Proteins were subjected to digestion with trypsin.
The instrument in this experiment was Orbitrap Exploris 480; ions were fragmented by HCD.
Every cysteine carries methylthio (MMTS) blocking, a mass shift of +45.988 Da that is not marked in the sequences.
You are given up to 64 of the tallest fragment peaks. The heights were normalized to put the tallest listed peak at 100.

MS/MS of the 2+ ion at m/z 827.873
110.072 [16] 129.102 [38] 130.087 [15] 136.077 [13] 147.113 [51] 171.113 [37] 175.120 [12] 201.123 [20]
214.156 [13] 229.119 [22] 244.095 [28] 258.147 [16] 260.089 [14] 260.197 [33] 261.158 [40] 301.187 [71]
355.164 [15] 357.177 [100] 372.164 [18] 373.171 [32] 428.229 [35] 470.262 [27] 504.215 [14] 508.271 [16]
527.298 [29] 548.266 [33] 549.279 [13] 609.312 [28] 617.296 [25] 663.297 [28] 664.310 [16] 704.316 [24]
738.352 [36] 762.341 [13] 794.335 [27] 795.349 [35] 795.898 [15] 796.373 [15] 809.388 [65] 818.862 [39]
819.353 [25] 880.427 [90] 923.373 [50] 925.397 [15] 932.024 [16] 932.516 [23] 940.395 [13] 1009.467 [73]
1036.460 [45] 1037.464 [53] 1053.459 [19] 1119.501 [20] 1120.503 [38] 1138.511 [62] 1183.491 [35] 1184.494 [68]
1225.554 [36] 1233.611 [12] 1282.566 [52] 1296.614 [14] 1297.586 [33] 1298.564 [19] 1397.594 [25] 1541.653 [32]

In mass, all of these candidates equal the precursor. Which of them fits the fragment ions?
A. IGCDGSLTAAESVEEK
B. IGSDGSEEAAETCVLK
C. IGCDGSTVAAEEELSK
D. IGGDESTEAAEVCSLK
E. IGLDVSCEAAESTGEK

IGSDGSEEAAETCVLK, candidate B. A count of matched b and y ions gives 3 for A, 15 for B, 3 for C, 4 for D and 3 for E.

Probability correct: 99%
Fragment ions: [(880.427, "y8+"), (1009.467, "y9+"), (809.388, "y7+"), (1138.511, "y10+"), (1282.566, "y12+"), (147.113, "y1+"), (818.862, "parent-H2O++"), (1120.503, "y10-H2O+"), (129.102, "y1-H2O+"), (171.113, "b2+"), (738.352, "y6+"), (1225.554, "y11+"), (260.197, "y2+"), (1541.653, "y15+"), (373.171, "b4+"), (609.312, "y5+"), (819.353, "parent-NH3++"), (1397.594, "y13+"), (258.147, "b3+"), (130.087, "y1-NH3+"), (355.164, "b4-H2O+"), (260.089, "int(GSD)")]
Likely also present: IDQLM(ox)IEMDGTENK, 2+, precursor 826.88. Ions: b2+ 229.119, y2+ 261.158, b3+ 357.177, b4+ 470.262, y5+ 548.266, b5+ 617.296, y6+ 663.297, y7+ 794.335, y8+ 923.373, y9+ 1036.460, y10+ 1183.491